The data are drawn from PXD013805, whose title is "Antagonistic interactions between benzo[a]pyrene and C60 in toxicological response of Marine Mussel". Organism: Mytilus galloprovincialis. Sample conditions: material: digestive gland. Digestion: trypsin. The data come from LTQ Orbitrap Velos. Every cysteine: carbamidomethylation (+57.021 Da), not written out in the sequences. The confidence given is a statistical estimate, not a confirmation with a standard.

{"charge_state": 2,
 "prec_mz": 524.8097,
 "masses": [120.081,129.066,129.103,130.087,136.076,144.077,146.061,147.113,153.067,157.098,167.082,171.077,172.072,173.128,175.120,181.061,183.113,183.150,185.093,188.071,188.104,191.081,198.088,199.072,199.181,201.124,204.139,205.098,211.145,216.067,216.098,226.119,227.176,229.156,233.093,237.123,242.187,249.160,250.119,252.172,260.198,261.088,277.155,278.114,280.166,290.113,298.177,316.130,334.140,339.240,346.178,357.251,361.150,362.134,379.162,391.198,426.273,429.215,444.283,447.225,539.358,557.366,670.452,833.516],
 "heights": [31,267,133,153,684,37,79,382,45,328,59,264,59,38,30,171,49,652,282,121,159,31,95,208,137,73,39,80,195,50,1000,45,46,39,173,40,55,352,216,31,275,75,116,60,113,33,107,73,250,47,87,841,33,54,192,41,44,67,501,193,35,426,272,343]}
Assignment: TNYIISPLK
P(correct): 0.99
Formula: C49H81N11O14 | Calculated mass: 1047.5964 Da | Intensity explained: 78% | Bonds covered: 7 of 8
Peak annotations:
147.113: y1 +K
260.198: y2 +L
357.251: y3 +P
444.283: y4 +S
557.366: y5 +I
670.452: y6 +I
833.516: y7 +Y
216.098: b2 +TN
379.162: b3 +Y
129.103: y1-18
130.087: y1-17
242.187: y2-18
339.240: y3-18
426.273: y4-18
539.358: y5-18
198.088: b2-18
199.072: b2-17
361.150: b3-18
362.134: b3-17
188.104: a2
157.098: internal SP-28
167.082: internal SP-18
173.128: internal IS-28
183.113: internal IS-18
183.150: internal PL-28
185.093: internal SP
199.181: internal II-28
201.124: internal IS
211.145: internal PL
227.176: internal II
249.160: internal YI-28
250.119: internal NY-28
277.155: internal YI
278.114: internal NY
280.166: internal ISP-18
298.177: internal ISP
391.198: internal NYI
136.076: imm. Y